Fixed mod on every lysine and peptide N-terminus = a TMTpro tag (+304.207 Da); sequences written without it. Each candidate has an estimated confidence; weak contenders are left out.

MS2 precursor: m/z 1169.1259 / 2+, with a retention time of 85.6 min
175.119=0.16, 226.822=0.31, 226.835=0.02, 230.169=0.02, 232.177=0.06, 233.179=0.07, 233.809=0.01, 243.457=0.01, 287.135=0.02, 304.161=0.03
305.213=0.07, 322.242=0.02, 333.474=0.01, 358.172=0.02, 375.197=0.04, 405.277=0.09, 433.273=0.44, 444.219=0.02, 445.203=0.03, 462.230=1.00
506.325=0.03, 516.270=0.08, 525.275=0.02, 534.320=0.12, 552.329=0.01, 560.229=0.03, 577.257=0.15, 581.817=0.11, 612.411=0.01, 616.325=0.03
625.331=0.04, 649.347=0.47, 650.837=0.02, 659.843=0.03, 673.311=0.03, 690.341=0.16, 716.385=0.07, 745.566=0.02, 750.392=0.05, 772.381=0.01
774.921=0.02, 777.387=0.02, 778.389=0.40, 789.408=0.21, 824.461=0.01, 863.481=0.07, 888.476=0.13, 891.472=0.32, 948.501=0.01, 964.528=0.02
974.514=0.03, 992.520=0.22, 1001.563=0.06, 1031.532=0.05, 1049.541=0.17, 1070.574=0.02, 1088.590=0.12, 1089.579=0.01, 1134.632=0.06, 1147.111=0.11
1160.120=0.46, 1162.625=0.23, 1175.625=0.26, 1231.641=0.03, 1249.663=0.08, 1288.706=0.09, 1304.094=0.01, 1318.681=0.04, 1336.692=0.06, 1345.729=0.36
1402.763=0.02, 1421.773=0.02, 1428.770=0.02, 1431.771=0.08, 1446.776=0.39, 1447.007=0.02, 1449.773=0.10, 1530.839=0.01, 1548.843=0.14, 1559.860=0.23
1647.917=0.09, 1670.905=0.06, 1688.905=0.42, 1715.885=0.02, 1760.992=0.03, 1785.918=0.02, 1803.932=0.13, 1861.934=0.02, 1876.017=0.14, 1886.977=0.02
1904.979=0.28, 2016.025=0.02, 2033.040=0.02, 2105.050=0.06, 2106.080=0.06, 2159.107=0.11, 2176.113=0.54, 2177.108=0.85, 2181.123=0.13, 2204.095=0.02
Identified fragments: y1 (175.119), y2-NH3 (287.135), y2 (304.161), intact tag (305.213), y3-NH3 (358.172), y3 (375.197), a1 (405.277), b1 (433.273), y4-H2O (444.219), y4-NH3 (445.203), y4 (462.230), a2 (506.325), b2 (534.320), y5-NH3 (560.229), y5 (577.257), b3 (649.347), y6-NH3 (673.311), y6 (690.341), a4 (750.392), y7-NH3 (772.381), b4 (778.389), y7 (789.408), a5 (863.481), y8 (888.476), b5 (891.472), a6 (964.528), b6-H2O (974.514), b6 (992.520), y9 (1001.563), b7-H2O (1031.532), b7 (1049.541), y10-H2O (1070.574), y10 (1088.590), a8 (1134.632), prec-H2O++ (1160.120), b8 (1162.625), y11 (1175.625), b9-H2O (1231.641), b9 (1249.663), y12 (1288.706), b10-H2O (1318.681), b10 (1336.692), y13 (1345.729), a11 (1421.773), y14-H2O (1428.770), b11-H2O (1431.771), y14 (1446.776), b11 (1449.773), b12-H2O (1530.839), b12 (1548.843), y15 (1559.860), b13 (1647.917), y16-H2O (1670.905), y16 (1688.905), b14 (1760.992), y17-H2O (1785.918), y17 (1803.932), b15 (1876.017), y18-H2O (1886.977), y18 (1904.979)
Best match: QTDELTGLSSLVVLDSAER (99%)
Molecular formula: C93[13C]7H170N24[15N]2O37
Calculated monoisotopic mass: 2336.2396 Da
Cleavages seen: 18 of 18
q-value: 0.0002
Residues whose order the peaks leave open: none

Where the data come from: Enzymatic digestion was performed using trypsin. Instrument = Orbitrap Fusion Lumos.